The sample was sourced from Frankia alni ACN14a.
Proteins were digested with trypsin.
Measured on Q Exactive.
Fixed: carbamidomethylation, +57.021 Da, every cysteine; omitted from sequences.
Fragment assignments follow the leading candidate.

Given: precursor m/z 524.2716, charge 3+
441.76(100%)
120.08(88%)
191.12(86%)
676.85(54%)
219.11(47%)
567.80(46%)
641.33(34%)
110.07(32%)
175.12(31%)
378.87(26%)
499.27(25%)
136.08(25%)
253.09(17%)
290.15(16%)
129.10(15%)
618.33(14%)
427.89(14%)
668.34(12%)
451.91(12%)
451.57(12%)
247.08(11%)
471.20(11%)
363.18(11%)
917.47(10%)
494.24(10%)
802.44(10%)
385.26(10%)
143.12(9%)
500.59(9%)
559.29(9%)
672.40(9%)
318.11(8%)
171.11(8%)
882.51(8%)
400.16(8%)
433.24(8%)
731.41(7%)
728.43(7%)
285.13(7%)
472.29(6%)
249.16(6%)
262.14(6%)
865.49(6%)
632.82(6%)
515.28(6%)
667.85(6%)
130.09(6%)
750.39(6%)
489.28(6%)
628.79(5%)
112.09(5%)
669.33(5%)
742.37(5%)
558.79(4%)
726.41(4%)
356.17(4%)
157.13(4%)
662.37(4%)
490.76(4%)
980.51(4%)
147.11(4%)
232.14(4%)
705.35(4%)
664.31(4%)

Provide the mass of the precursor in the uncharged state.
1569.793 Da. Working: subtract the proton mass 1.00728 from the m/z, then multiply by 3.

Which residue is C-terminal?
It is arginine (R).

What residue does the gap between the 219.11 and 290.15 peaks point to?
The spacing of 71.04 matches alanine (A), whose residue mass is 71.04.

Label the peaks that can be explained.
m/z 441.76: y7^2
m/z 120.08: imm(F)
m/z 191.12: a2
m/z 676.85: y11^2
m/z 219.11: b2
m/z 567.80: y9^2
m/z 641.33: y10^2
m/z 110.07: imm(H)
m/z 175.12: y1
m/z 499.27: y8^2
m/z 253.09: HD internal
m/z 290.15: b3
m/z 427.89: y10^3
m/z 668.34: y11-17^2
m/z 451.91: y11^3 M+1
m/z 451.57: y11^3
m/z 471.20: AFHD internal
m/z 385.26: y3
m/z 500.59: y12^3
m/z 559.29: y9-17^2
m/z 882.51: y7
m/z 400.16: FHD internal
m/z 433.24: y7-17^2
m/z 728.43: y6-17
m/z 285.13: FH internal
m/z 865.49: y7-17
m/z 632.82: y10-17^2
m/z 667.85: y11-18^2
m/z 750.39: y12^2
m/z 112.09: imm(R-17)
m/z 558.79: y9-18^2
m/z 356.17: AFH internal
m/z 490.76: y8-17^2
m/z 980.51: y8-17

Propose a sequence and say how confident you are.
AFAFHDHGFRPLR
Reliability: almost certain
Competing matches: n/a